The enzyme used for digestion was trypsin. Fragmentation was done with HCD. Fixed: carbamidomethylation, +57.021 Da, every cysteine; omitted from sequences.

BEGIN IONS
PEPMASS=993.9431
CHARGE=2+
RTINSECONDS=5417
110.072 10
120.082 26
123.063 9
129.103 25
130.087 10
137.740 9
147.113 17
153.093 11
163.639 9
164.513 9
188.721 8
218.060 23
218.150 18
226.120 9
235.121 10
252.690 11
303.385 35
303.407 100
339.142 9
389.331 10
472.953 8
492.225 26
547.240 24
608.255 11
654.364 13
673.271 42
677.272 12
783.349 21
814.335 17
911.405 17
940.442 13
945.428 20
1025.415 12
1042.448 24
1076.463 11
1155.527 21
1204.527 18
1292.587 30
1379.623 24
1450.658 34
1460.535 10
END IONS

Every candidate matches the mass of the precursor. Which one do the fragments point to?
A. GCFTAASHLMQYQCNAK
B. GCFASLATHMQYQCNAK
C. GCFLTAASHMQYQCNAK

Answer: A
Matches among the b and y ions: 15 for A, 10 for B and 10 for C.

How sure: 0.99
Peaks accounted for: 1450.658 y12; 1292.587 y10; 120.082 imm. F; 492.225 y4; 129.103 y1-H2O; 1379.623 y11; 1042.448 y8; 218.060 b2; 783.349 y6; 1155.527 y9; 945.428 b9; 1204.527 b11; 218.150 y2; 911.405 y7; 814.335 b8-H2O; 147.113 y1; 1025.415 y8-NH3; 677.272 b7-H2O; 1076.463 b10; 608.255 b6; 130.087 y1-NH3; 110.072 imm. H